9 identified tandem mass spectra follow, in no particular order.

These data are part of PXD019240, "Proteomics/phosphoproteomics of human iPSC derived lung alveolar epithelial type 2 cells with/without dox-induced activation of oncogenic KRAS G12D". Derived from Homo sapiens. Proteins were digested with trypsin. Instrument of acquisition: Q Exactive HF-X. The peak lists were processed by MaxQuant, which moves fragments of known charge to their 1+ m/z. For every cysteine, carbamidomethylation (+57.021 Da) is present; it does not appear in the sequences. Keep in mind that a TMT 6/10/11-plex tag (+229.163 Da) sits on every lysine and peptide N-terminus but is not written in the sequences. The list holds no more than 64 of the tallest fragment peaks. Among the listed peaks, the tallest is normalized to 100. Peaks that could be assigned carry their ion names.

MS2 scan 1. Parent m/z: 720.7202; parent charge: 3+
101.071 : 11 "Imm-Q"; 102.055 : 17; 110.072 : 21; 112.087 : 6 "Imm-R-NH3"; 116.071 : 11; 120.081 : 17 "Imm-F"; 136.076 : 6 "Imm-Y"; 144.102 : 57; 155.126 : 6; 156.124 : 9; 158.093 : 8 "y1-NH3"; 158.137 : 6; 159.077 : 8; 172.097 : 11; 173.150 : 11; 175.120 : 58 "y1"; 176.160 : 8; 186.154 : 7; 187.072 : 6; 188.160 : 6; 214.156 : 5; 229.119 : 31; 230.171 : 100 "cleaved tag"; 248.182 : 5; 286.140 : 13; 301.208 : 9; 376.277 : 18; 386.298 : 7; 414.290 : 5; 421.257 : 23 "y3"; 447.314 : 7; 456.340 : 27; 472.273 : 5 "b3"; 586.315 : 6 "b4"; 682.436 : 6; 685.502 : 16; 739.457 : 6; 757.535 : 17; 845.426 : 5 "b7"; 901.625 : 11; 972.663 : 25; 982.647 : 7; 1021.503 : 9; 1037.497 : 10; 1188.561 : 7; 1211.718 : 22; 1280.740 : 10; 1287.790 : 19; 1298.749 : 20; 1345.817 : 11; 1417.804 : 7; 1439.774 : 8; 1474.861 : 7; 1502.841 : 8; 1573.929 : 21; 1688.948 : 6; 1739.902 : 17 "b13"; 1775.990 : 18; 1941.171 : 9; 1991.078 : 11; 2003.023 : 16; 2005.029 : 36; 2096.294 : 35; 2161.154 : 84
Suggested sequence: GGQNSTAASTKYDVFR
Conf.: high
Competing matches: nothing close
Species: Homo sapiens; Order not shown by the fragments: G1-Q3, S5-A7, A8-D13, V14-F15

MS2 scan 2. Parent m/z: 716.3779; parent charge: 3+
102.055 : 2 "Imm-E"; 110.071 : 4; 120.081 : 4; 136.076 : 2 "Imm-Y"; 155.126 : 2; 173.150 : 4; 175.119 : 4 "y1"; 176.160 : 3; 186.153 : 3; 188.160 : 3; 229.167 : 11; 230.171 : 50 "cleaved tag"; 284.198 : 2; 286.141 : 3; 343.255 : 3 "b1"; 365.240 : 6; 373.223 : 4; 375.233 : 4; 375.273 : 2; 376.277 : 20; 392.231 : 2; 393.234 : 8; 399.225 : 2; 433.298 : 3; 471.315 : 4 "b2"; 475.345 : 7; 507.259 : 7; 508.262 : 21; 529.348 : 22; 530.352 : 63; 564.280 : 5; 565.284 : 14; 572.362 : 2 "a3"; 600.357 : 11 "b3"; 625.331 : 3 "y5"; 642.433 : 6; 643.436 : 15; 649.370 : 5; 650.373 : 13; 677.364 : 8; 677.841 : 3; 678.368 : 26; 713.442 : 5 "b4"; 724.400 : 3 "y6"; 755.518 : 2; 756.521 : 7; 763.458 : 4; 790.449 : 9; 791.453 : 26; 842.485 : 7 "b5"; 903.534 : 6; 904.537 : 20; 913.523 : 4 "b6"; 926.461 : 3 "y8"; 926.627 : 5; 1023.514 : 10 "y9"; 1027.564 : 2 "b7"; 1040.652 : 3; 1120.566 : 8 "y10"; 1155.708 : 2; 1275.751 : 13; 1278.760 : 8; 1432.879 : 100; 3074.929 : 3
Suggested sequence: LQELEANPPSDVYLSSR
Conf.: high
Competing matches: nothing close
Species: Homo sapiens; Order not shown by the fragments: S10-D11, Y13-S16

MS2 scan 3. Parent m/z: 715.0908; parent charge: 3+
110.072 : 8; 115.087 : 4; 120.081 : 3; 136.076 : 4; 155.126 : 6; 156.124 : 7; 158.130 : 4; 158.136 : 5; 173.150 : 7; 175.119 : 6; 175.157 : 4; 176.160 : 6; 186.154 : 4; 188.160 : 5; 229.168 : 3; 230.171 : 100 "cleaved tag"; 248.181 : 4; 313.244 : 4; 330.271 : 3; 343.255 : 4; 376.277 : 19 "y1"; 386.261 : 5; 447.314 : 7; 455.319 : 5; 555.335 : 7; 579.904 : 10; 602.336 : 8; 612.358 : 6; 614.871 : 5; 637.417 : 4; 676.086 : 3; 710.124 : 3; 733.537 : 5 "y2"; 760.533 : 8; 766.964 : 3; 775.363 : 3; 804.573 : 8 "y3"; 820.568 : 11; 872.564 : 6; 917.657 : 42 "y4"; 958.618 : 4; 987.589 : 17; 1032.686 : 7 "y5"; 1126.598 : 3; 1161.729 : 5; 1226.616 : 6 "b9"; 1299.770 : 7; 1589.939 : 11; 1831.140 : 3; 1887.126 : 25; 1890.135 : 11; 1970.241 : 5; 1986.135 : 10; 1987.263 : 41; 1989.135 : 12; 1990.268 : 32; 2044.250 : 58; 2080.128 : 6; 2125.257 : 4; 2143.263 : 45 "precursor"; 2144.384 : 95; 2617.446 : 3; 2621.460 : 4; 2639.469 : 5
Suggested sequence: VLDVEPDNDLAKK
Conf.: high
Competing matches: nothing close
Species: Homo sapiens; Order not shown by the fragments: V1-N8

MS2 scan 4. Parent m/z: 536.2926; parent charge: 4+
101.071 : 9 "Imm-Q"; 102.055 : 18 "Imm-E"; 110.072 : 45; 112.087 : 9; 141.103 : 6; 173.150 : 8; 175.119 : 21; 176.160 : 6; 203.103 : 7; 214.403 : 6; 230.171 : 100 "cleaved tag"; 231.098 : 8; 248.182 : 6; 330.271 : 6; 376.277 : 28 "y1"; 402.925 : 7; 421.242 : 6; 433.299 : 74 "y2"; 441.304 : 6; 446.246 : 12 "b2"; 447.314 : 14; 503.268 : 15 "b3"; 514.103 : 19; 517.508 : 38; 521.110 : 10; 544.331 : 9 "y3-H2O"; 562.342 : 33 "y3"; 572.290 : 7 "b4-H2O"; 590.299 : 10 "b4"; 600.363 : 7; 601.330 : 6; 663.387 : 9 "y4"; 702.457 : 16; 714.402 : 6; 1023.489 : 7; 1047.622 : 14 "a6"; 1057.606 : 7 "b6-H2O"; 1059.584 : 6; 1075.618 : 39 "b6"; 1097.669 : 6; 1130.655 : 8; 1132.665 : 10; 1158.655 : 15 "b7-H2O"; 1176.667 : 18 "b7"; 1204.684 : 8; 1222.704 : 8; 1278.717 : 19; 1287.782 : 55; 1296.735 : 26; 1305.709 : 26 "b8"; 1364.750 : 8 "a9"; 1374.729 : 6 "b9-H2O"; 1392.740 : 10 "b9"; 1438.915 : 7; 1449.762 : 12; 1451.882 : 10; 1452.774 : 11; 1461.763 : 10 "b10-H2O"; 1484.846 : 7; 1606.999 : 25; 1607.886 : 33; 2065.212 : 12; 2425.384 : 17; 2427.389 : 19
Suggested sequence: TDGSQKTESSTEGK
Conf.: very high
Competing matches: nothing close
Species: Homo sapiens; Order not shown by the fragments: T1-D2, Q5-K6

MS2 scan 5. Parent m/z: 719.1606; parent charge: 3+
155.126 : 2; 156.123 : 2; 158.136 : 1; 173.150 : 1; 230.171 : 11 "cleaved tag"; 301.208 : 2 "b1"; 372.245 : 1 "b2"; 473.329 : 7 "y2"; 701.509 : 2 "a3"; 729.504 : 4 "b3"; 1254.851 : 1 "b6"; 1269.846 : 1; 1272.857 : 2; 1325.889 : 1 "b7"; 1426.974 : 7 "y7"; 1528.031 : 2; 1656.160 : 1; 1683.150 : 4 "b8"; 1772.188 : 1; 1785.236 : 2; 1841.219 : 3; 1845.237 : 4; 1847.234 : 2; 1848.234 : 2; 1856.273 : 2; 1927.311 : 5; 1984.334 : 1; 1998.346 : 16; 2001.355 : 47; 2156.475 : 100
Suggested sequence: AAKPKAAKPK
Conf.: high
Competing matches: nothing close
Species: Homo sapiens; Order not shown by the fragments: P4-A6, P9-K10

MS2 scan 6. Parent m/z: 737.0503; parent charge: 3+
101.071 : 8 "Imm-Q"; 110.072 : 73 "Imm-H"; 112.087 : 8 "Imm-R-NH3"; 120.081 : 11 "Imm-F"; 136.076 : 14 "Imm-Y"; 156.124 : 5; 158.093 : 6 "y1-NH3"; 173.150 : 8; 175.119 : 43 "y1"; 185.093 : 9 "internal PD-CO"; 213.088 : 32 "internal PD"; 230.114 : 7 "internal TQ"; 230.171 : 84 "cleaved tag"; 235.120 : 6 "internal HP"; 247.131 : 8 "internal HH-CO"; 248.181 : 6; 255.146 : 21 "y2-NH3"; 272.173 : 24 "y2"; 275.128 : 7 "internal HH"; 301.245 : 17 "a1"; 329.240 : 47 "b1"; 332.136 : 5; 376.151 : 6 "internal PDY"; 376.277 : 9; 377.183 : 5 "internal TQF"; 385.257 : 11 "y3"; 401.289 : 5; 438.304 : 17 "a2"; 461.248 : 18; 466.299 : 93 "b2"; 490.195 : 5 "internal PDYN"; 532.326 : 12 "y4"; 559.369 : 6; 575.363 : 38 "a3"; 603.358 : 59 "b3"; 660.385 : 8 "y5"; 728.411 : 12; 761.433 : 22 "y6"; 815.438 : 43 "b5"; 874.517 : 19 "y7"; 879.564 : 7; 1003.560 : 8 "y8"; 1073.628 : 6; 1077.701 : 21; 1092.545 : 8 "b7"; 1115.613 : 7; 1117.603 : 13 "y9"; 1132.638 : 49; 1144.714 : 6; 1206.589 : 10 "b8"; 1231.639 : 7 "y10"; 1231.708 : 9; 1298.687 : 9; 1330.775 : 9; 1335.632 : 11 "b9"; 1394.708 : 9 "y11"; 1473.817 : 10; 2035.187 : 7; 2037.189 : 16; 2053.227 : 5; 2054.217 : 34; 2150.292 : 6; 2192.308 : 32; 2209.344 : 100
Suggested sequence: VHHPDYNNELTQFLPR
Conf.: very high
Competing matches: nothing close
Species: Homo sapiens; Order not shown by the fragments: P4-D5

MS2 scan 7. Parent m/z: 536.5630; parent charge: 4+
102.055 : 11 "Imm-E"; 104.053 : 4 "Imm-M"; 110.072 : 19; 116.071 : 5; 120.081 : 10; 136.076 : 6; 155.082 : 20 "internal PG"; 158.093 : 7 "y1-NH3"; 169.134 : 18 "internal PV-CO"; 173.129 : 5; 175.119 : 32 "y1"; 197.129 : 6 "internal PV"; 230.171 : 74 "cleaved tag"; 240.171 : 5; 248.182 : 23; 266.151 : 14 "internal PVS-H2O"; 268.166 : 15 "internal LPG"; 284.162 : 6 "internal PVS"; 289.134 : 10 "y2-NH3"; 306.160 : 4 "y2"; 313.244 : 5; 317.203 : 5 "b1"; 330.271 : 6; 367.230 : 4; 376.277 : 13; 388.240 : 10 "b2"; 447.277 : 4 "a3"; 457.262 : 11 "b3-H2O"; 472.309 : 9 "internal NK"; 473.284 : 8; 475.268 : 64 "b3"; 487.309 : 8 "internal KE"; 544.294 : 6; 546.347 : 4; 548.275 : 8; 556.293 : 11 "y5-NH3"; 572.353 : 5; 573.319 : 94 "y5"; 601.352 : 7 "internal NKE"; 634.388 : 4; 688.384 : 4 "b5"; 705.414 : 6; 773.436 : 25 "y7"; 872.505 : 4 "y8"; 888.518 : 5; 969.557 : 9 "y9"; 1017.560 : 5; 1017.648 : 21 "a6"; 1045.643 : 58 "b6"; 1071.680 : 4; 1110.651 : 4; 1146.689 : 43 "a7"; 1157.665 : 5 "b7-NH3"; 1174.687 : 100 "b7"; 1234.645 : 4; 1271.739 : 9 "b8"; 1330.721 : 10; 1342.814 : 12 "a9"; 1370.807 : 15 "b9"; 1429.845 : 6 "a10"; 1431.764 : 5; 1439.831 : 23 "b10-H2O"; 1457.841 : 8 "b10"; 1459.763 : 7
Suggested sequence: SASVNKEPVSLPGIMR
Conf.: very high
Competing matches: nothing close
Species: Homo sapiens; Order not shown by the fragments: V4-N5, P12-I14

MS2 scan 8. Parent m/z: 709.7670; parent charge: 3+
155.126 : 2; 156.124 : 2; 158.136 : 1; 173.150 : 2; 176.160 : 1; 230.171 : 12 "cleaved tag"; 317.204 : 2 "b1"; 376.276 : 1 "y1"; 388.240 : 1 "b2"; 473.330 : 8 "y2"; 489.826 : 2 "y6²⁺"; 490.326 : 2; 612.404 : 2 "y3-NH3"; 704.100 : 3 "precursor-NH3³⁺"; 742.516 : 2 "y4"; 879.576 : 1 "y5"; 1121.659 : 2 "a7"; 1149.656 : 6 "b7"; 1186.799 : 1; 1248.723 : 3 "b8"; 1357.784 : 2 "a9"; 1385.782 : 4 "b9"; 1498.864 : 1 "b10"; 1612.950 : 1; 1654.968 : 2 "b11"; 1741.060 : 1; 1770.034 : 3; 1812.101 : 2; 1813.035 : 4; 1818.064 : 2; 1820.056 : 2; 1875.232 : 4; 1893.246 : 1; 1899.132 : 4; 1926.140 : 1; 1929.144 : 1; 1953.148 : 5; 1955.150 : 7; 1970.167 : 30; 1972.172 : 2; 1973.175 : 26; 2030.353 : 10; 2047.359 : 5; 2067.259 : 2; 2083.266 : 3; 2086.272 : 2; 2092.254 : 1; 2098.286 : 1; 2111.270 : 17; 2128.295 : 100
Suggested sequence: SASSKTEVHIRPK
Conf.: high
Competing matches: nothing close
Species: Homo sapiens; Order not shown by the fragments: S3-E7

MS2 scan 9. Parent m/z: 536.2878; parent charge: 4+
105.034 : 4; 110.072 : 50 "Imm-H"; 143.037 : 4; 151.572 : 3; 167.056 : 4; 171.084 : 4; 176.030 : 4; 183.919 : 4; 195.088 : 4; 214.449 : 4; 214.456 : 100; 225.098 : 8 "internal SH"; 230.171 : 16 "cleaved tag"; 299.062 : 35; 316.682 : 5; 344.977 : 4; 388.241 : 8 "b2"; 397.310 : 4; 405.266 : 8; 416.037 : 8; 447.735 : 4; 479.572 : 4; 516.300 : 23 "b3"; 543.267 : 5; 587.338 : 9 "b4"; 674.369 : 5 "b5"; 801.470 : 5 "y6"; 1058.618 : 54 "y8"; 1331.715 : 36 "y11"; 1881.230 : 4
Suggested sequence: SAQASHSADTRPAGAEK
Conf.: high
Competing matches: nothing close
Species: Homo sapiens; Order not shown by the fragments: S1-A2, S7-D9, T10-R11, P12-K17